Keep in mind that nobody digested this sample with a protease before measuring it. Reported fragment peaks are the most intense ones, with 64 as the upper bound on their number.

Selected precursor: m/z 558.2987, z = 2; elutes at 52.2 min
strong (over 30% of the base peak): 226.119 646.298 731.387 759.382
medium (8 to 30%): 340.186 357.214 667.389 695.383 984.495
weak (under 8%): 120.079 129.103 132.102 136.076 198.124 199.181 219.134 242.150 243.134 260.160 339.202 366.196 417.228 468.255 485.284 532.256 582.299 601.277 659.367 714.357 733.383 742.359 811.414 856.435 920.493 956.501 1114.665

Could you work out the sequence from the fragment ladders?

Precursor (2+) at m/z 558.2987: neutral mass 1114.583 Da.

y ladder from the C-terminus, baseline water + proton = 19.018:
y1 132.102: +113.084 = L/I
y2 260.160: +128.058 = Q
y3 357.214: +97.054 = P
Final y -> MH+: 758.38 = a gap, left open

b series from the N-terminal end, starting value H+ (1.007):
b(n) 417.228: +416.221 = a gap, left open
b(n) 532.256: +115.028 = D
b(n) 646.298: +114.042 = N
b(n) 759.382: +113.084 = L/I
b(n) 856.435: +97.053 = P
b(n) 984.495: +128.060 = Q
Spacing between the final b ion and MH+ minus water: 113.08 = L/I

Partial sequence: [416.221 Da]DNLPQL. I and L are not distinguished.

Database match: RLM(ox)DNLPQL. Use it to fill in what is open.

416.221 Da is RLM(ox), whose residues add up to 416.221.
The peptide's calculated mass is 1114.580 Da.

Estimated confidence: 99%
Assigned peaks:
132.102,y_1
198.124,internal-PQ-CO
226.119,internal-PQ
242.150,y_2-H2O
243.134,y_2-NH3
260.160,y_2
339.202,y_3-H2O
340.186,y_3-NH3
357.214,y_3
417.228,b_3
468.255,b_4-CH4SO
532.256,b_4
582.299,b_5-CH4SO
646.298,b_5
695.383,b_6-CH4SO
731.387,a_6
742.359,b_6-NH3
759.382,b_6
856.435,b_7
920.493,b_8-CH4SO
956.501,a_8
984.495,b_8